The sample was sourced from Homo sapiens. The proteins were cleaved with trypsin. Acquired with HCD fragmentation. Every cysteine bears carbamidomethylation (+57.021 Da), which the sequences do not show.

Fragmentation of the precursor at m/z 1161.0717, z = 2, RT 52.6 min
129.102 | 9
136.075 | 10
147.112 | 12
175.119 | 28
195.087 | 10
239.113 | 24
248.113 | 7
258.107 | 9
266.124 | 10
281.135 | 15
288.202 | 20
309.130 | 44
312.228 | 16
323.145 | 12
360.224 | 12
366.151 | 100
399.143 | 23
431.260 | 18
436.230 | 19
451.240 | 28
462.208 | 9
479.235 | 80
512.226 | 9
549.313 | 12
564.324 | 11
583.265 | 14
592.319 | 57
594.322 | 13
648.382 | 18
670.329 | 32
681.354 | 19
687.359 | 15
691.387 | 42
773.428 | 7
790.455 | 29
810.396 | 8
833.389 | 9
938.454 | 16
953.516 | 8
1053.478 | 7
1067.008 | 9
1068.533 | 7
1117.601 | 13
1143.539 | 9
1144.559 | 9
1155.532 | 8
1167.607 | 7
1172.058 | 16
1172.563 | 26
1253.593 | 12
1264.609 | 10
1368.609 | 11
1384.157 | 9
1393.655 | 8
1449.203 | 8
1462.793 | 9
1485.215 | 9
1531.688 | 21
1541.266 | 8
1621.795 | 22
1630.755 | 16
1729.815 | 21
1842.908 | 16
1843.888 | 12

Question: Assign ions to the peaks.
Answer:
ion	m/z
y1	147.112
y3	360.224
y4	431.260
y5	594.322
y6	681.354
y7	810.396
y8	938.454
y9	1053.478
y11	1253.593
y13	1531.688
y14	1630.755
y15	1729.815
y16	1842.908
b3	309.130
b4	366.151
b5	479.235
b6	592.319
b7	691.387
b8	790.455
b9	953.516
b11	1167.607
y1-H2O	129.102
a3	281.135
a5	451.240
a6	564.324
int HG	195.087
int QE	258.107
int AHG	266.124
int IVV	312.228
immonium Y	136.075

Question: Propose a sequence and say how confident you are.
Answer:
1. (+43.01)-GAHGIIVVYDVTDQESYANVK 0.99

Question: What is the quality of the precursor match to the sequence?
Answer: From the calculated m/z, 1161.0740, an error of -2.0 ppm follows.

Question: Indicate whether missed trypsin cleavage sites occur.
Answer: Count: 0.

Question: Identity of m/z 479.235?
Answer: The m/z 479.235 peak is b5, meaning the first 5 residues (GAHGI), charge 1+.

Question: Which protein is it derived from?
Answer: Ras-related protein Rab-1B (RAB1B, Q9H0U4), residues 80 to 100.